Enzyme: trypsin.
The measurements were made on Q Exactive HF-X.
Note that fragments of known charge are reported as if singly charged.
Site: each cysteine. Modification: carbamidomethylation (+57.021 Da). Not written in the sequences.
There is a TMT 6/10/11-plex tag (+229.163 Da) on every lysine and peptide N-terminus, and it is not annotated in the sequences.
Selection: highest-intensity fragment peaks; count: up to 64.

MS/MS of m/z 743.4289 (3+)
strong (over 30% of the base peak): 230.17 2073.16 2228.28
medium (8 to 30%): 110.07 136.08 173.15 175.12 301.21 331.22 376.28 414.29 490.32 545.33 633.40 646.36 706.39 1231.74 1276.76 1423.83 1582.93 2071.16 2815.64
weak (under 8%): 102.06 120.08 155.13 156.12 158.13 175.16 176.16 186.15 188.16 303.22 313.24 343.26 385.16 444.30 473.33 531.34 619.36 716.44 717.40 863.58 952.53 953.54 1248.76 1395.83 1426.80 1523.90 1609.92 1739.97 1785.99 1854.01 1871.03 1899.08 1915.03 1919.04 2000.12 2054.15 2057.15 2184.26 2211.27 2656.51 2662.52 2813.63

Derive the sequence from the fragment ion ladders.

Precursor (3+) at m/z 743.4289: neutral mass 2227.265 Da.

Here is the y series, read from the C-terminus and starting from water plus a proton (19.018):
y1 376.28: +357.26 = K(+229.16)
y2 490.32: +114.04 = N
y3 619.36: +129.04 = E
y4 706.39: +87.03 = S
y6 952.53: +246.14 = a gap, perhaps F + V
y ion 1582.93: +630.40 = a gap, left open
The whole peptide (MH+) lies 645.34 above the last y ion, matching a gap, left open

b ladder, starting at 1.007 for a proton, read from the N-terminus:
b1 331.22: +330.21 = T with the terminal +229.16
b2 444.30: +113.08 = L/I
b3 531.34: +87.04 = S
b4 646.36: +115.02 = D
b5 717.40: +71.04 = A
b ion 1276.76: +559.36 = a gap, left open
b ion 1423.83: +147.07 = F
b ion 1609.92: +186.09 = a gap, perhaps W, or S + V
What is left from the last b ion to MH+ less water: 600.34 = a gap, left open

Across the two ladders, b 1423.83 to the complement of y 706.39: 99.06 = V

So far the sequence reads TLSDA{559.36}FVSENK, with masses in place of the unread parts. L stands for leucine or isoleucine, which have the same mass.

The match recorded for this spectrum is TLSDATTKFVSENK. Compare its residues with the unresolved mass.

559.36 = TTK(+229.16) (calculated 559.353)
Calculated mass 2227.267 Da; observed 2227.265 Da.

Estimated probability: 99%
Fragment matches: imm. E (102.06) | imm. F (120.08) | cleaved tag (230.17) | a1 (303.22) | b1 (331.22) | y1 (376.28) | b2 (444.30) | y2 (490.32) | b3 (531.34) | y3 (619.36) | b4 (646.36) | y4 (706.39) | b5 (717.40) | y6 (952.53) | a8 (1248.76) | b8 (1276.76) | a9 (1395.83) | b9 (1423.83) | y10 (1582.93) | b11 (1609.92) | precursor (2228.28)